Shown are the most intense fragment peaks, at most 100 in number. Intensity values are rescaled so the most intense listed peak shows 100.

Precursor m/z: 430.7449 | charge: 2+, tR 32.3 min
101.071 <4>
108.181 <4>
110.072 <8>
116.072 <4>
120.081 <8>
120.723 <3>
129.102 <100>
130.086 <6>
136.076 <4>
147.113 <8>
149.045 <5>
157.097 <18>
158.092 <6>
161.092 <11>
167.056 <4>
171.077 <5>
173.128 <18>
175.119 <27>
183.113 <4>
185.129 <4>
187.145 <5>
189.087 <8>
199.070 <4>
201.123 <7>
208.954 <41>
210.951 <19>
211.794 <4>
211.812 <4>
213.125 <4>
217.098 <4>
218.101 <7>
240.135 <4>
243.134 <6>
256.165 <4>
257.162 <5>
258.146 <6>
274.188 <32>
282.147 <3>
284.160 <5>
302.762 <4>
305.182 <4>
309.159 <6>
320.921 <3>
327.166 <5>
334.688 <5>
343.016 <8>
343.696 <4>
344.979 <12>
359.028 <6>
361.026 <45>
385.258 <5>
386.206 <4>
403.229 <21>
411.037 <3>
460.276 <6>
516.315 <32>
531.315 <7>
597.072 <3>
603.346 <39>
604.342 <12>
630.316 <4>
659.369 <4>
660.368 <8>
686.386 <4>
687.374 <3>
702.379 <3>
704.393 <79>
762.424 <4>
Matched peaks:
m/z 129.102: a2
m/z 704.393: y6
m/z 603.346: y5
m/z 274.188: y2
m/z 516.315: y4
m/z 175.119: y1
m/z 403.229: y3
m/z 157.097: b2
m/z 173.128: int. VT-CO
m/z 161.092: int. TS-CO
m/z 189.087: int. TS
m/z 201.123: int. VT
m/z 243.134: int. IE
m/z 258.146: b3
m/z 158.092: y1-NH3
m/z 171.077: int. TS-H2O
m/z 327.166: b4-H2O
m/z 257.162: y2-NH3
m/z 183.113: int. VT-H2O
m/z 343.696: y6-H2O²⁺
m/z 240.135: b3-H2O
m/z 386.206: y3-NH3
m/z 686.386: b7
m/z 687.374: y6-NH3
ID: GVTSIEVR (prob. 0.99)
Modifications: none
Calculated monoisotopic mass: 859.4763 Da
Precursor error: -1.3 ppm
Matched intensity: 59%

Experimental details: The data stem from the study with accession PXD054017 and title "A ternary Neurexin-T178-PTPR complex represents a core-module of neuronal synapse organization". Species listed for the study: Mus musculus and Rattus norvegicus. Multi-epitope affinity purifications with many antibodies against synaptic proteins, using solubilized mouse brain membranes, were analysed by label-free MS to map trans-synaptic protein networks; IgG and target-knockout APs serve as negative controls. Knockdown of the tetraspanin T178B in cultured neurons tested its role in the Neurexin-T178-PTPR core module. Conditions of this sample: genotype: T178B knockdown (shRNA); treatment: affinity purification with anti-PTPRS; method: Q Exactive HF-X, HCD top25. The digest was prepared with trypsin.